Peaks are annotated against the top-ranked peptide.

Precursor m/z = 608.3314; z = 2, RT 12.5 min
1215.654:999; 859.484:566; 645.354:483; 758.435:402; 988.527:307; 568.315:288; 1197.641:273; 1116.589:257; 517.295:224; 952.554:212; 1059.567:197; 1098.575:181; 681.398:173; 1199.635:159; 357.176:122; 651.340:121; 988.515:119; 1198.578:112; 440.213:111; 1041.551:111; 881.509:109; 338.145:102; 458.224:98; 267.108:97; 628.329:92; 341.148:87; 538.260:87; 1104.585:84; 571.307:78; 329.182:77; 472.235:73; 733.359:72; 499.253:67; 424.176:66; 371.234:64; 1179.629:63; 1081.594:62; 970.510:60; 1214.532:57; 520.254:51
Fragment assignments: [(517.295, "y4"), (645.354, "y5 +Q"), (758.435, "y6 +I"), (859.484, "y7 +T"), (988.527, "y8 +E"), (1059.567, "y9 +A"), (1116.589, "y10 +G"), (357.176, "b4"), (458.224, "b5 +T"), (571.307, "b6 +I"), (628.329, "y5-NH3"), (970.510, "y8-H2O"), (1041.551, "y9-H2O"), (1098.575, "y10-H2O"), (440.213, "b5-H2O"), (329.182, "a4"), (1215.654, "p"), (472.235, "int ETIQ")]
Plausible peptides:
* VGAETIQEQIK, probability 0.65
* VGAETIQEQLK, probability 0.30
The I/L forms fit the peaks equally well.

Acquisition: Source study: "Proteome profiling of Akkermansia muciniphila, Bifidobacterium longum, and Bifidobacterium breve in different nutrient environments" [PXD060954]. The sample is from Akkermansia muciniphila ATCC BAA-835. Experimental condition: strain: ATCC BAA-835; treatment: monoculture; medium: BHI base medium; material: cell pellet; time: 24 h. Proteins were cut into peptides with trypsin. The instrument was timsTOF Pro.